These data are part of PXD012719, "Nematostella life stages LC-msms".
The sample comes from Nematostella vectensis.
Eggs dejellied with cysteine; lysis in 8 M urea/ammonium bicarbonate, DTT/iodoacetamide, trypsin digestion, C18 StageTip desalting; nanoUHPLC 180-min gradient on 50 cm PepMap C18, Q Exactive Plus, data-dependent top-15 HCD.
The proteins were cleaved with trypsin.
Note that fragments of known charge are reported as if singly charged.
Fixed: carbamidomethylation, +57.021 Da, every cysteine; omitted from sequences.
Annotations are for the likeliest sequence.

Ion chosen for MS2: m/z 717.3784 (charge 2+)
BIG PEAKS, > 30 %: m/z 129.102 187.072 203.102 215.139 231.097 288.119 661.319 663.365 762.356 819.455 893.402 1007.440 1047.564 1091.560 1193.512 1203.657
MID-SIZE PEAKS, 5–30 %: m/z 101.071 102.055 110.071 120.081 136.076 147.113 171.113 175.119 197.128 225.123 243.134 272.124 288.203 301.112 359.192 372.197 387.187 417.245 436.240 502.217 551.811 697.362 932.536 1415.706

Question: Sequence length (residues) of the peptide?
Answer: Peptide length = 14 residues.

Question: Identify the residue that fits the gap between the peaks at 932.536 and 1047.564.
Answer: Between the peaks lies a gap of 115.028, matching aspartate (D), for which the residue mass is 115.027.

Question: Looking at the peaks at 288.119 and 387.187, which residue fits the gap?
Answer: For a gap of 99.068, the match is valine (V), with residue mass 99.068.

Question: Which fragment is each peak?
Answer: 147.113 [y1 +K] | 436.240 [y4 +TTS] | 663.365 [y6 +VQ] | 819.455 [y8 +GV] | 932.536 [y9 +L] | 1047.564 [y10 +D] | 1203.657 [y12 +GV] | 231.097 [b2 +TE] | 288.119 [b3 +G] | 387.187 [b4 +V] | 502.217 [b5 +D] | 129.102 [y1-18] | 203.102 [a2] | 359.192 [a4] | 272.124 [internal GVD] | 101.071 [Imm-Q] | 102.055 [Imm-E]

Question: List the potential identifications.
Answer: TEGVDLGVVQTTSK
Probability correct: 0.99